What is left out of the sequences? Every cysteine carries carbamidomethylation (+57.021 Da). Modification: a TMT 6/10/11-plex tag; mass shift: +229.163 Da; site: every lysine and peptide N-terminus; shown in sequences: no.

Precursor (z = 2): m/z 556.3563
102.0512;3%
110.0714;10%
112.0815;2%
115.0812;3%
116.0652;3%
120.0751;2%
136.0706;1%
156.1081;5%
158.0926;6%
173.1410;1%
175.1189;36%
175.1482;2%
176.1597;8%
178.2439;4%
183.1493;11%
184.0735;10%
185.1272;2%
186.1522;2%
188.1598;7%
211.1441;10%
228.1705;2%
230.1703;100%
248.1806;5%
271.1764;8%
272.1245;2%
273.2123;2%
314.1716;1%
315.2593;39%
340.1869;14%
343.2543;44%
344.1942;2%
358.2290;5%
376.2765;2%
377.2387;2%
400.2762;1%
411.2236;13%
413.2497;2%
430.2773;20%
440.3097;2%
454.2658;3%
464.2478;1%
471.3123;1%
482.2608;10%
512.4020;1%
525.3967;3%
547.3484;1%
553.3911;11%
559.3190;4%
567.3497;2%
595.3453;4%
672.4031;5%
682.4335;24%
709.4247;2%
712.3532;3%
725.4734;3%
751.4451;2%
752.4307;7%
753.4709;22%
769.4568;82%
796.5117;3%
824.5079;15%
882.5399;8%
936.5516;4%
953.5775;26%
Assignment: LPLEAALR, near certain
Molecular formula: C48[13C]4H91N12[15N]O13
Monoisotopic mass: 1110.6964 Da
Error: +1.5 ppm
Bonds covered: 7 of 7
Species: Homo sapiens
Residues whose order the peaks leave open: none
Identified fragments:
102.0512;3% ?
110.0714;10% ?
112.0815;2% ?
115.0812;3% ?
116.0652;3% ?
120.0751;2% ?
136.0706;1% ?
156.1081;5% ?
158.0926;6% y1-NH3
173.1410;1% ?
175.1189;36% y1
175.1482;2% ?
176.1597;8% ?
178.2439;4% ?
183.1493;11% int. PL-CO
184.0735;10% ?
185.1272;2% int. AL
186.1522;2% ?
188.1598;7% ?
211.1441;10% int. PL
228.1705;2% ?
230.1703;100% whole tag
248.1806;5% ?
271.1764;8% y2-NH3
272.1245;2% int. EAA
273.2123;2% ?
314.1716;1% int. LEA
315.2593;39% a1
340.1869;14% int. PLE
343.2543;44% b1
344.1942;2% ?
358.2290;5% ?
376.2765;2% ?
377.2387;2% ?
400.2762;1% ?
411.2236;13% int. PLEA
413.2497;2% y4-NH3
430.2773;20% y4
440.3097;2% b2
454.2658;3% ?
464.2478;1% ?
471.3123;1% ?
482.2608;10% int. PLEAA
512.4020;1% ?
525.3967;3% a3
547.3484;1% precursor-H2O^2
553.3911;11% b3
559.3190;4% y5
567.3497;2% ?
595.3453;4% int. PLEAAL
672.4031;5% y6
682.4335;24% b4
709.4247;2% ?
712.3532;3% ?
725.4734;3% a5
751.4451;2% y7-H2O
752.4307;7% y7-NH3
753.4709;22% b5
769.4568;82% y7
796.5117;3% a6
824.5079;15% b6
882.5399;8% ?
936.5516;4% ?
953.5775;26% ?

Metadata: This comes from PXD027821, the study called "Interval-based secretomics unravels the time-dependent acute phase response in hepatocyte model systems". Organism(s): Homo sapiens. Sample conditions: material: secretome (cell culture supernatant). Protease for the digest: trypsin. Data were collected on Q Exactive.